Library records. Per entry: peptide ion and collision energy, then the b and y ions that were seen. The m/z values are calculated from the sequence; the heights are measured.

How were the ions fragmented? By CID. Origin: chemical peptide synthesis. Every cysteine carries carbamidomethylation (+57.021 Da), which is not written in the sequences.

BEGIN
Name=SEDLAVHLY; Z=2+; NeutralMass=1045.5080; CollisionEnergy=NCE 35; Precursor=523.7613
# Ion m/z, Relative intensity %, Annotation
182.08, 7, y1
217.08, 37, b2
266.15, 1, y4++
295.17, 11, y2
332.11, 41, b3
358.21, 1, y6++
376.68, 1, b7++
415.72, 1, y7++
432.22, 77, y3
433.22, 19, b8++
445.19, 25, b4
480.25, 4, y8++
516.23, 7, b5
531.29, 39, y4
602.33, 71, y5
615.30, 41, b6
715.41, 24, y6
752.36, 12, b7
830.44, 100, y7
865.44, 16, b8
959.48, 1, y8
END

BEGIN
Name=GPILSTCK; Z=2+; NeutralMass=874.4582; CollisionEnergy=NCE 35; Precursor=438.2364
# Ion m/z, Relative intensity %, Annotation
147.11, 1, y1
155.08, 16, b2
268.17, 30, b3
307.14, 3, y2
361.20, 5, y6++
381.25, 30, b4
408.19, 18, y3
409.73, 8, y7++
468.28, 8, b5
495.22, 95, y4
569.33, 1, b6
608.31, 100, y5
721.39, 25, y6
729.36, 2, b7
END

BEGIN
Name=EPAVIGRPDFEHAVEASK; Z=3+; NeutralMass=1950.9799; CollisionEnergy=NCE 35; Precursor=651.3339
# Ion m/z, Relative intensity %, Annotation
227.10, 2, b2
234.14, 1, y2
267.15, 1, y5++
298.14, 1, b3
305.18, 5, y3
362.21, 1, b7++
371.20, 12, y7++
397.21, 2, b4
434.22, 2, y4
435.72, 2, y8++
468.25, 1, b9++
509.25, 34, y9++
510.29, 3, b5
533.29, 6, y5
541.79, 2, b10++
567.31, 1, b6
604.33, 8, y6
606.31, 2, b11++
615.29, 6, y11++
693.34, 3, y12++
710.35, 2, b13++
721.85, 100, y13++
741.39, 7, y7
778.40, 80, y14++
820.47, 1, b8
824.41, 2, b15++
827.93, 2, y15++
863.45, 10, y16++
870.43, 7, y8
903.44, 5, b17++
911.98, 1, y17++
935.49, 1, b9
1017.50, 3, y9
1082.56, 1, b10
1132.53, 1, y10
1211.61, 1, b11
1229.58, 1, y11
END

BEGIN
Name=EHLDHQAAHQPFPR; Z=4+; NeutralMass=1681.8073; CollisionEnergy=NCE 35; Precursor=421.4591
# Ion m/z, Relative intensity %, Annotation
175.12, 3, y1
210.12, 1, y3++
254.12, 1, b6+++
258.65, 31, y4++
261.14, 1, y6+++
267.11, 3, b2
272.17, 24, y2
284.82, 1, y7+++
308.50, 3, y8+++
316.64, 2, b5++
322.68, 4, y5++
347.16, 34, b9+++
351.19, 12, y9+++
380.19, 3, b3
380.67, 8, b6++
389.85, 30, b10+++
391.21, 4, y6++
396.87, 17, y10+++
416.19, 2, b7++
419.24, 1, y3
426.73, 2, y7++
435.21, 24, y11+++
462.25, 22, y8++
471.22, 3, b12+++
472.91, 48, y12+++
495.22, 2, b4
503.57, 6, b13+++
516.29, 100, y4
518.60, 14, y13+++
520.24, 18, b9++
526.28, 12, y9++
584.27, 5, b10++
594.80, 1, y10++
632.28, 2, b5
644.35, 2, y5
652.32, 1, y11++
706.33, 1, b12++
708.86, 1, y12++
777.39, 1, y13++
831.37, 1, b7
902.41, 1, b8
END

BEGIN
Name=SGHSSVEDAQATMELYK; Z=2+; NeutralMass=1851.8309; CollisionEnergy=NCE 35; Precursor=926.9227
# Ion m/z, Relative intensity %, Annotation
282.12, 4, b3
310.18, 4, y2
369.15, 5, b4
423.26, 6, y3
456.18, 4, b5
492.25, 1, y8++
499.71, 1, b10++
527.77, 2, y9++
535.23, 1, b11++
552.30, 7, y4
555.25, 11, b6
585.75, 1, b12++
649.80, 1, y11++
683.34, 11, y5
684.29, 16, b7
772.34, 3, b15++
784.39, 15, y6
786.37, 1, y14++
799.32, 22, b8
853.87, 3, b16++
854.90, 100, y15++
855.43, 100, y7
870.36, 14, b9
983.49, 14, y8
998.42, 18, b10
1054.52, 32, y9
1069.45, 13, b11
1169.55, 26, y10
1170.50, 22, b12
1298.59, 49, y11
1301.54, 4, b13
1397.66, 16, y12
1430.59, 9, b14
1484.69, 19, y13
1543.67, 9, b15
1571.73, 22, y14
1706.73, 4, b16
1708.78, 1, y15
END

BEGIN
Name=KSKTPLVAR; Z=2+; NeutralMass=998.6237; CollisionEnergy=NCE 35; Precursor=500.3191
# Ion m/z, Relative intensity %, Annotation
175.12, 44, y1
216.13, 1, b2
223.14, 1, b4++
246.16, 1, y2
278.18, 1, y5++
328.21, 100, b6++
344.23, 10, b3
345.22, 11, y3
392.76, 3, y7++
413.26, 5, b8++
436.27, 3, y8++
445.28, 1, b4
458.31, 15, y4
542.33, 2, b5
555.36, 3, y5
655.41, 1, b6
656.41, 1, y6
754.48, 1, b7
784.50, 2, y7
825.52, 8, b8
END

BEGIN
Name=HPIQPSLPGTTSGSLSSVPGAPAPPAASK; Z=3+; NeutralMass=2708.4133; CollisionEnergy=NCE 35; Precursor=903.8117
# Ion m/z, Relative intensity %, Annotation
305.18, 1, y3
369.71, 2, y8++
376.22, 1, y4
405.23, 1, y9++
464.26, 1, b9++
476.26, 1, b4
482.27, 8, y11++
570.32, 12, y6
575.32, 1, y13++
637.33, 1, b13++
641.36, 1, y7
660.35, 1, b6
680.85, 1, b14++
737.39, 1, b15++
738.41, 18, y8
747.40, 1, y17++
773.43, 3, b7
809.45, 1, y9
824.42, 3, b17++
841.44, 2, y19++
873.95, 100, b18++
891.97, 8, y20++
922.48, 2, b19++
963.53, 96, y11
969.00, 2, y22++
986.51, 21, b21++
1028.55, 1, b10
1062.59, 5, y12
1070.56, 8, b23++
1119.08, 1, b24++
1129.60, 1, b11
1149.63, 3, y13
1181.62, 2, y26++
1216.63, 1, b12
1236.66, 2, y14
1273.65, 1, b13
1282.16, 1, b28++
1349.74, 1, y15
1360.69, 1, b14
1493.80, 2, y17
1560.80, 1, b16
1647.83, 1, b17
1746.90, 4, b18
END

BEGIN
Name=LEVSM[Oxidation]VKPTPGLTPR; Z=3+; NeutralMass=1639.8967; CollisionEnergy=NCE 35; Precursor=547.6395
# Ion m/z, Relative intensity %, Annotation
175.12, 1, y1
187.11, 1, y3++
243.13, 16, b2
272.17, 1, y5++
272.17, 1, y2
320.69, 15, y6++
342.20, 4, b3
371.22, 1, y7++
373.22, 2, y3
402.22, 1, b7++
419.74, 7, y8++
429.23, 1, b4
450.75, 1, b8++
483.79, 4, y9++
486.30, 2, y4
501.27, 3, b9++
533.32, 6, y10++
543.32, 2, y5
576.27, 1, b5
578.31, 1, b11++
606.84, 4, y11++
634.85, 1, b12++
640.38, 11, y6
650.36, 20, y12++
675.34, 5, b6
685.37, 1, b13++
699.89, 100, y13++
733.90, 1, b14++
741.43, 1, y7
764.41, 9, y14++
803.43, 3, b7
838.48, 4, y8
900.49, 1, b8
966.57, 1, y9
1001.53, 4, b9
1065.64, 1, y10
1155.61, 1, b11
END

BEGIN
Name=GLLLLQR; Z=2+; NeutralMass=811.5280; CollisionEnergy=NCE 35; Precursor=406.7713
# Ion m/z, Relative intensity %, Annotation
171.11, 24, b2
175.12, 13, y1
265.18, 1, y4++
284.20, 56, b3
303.18, 35, y2
321.72, 62, y5++
378.26, 1, y6++
397.28, 69, b4
416.26, 100, y3
510.36, 28, b5
529.35, 86, y4
638.42, 12, b6
642.43, 69, y5
END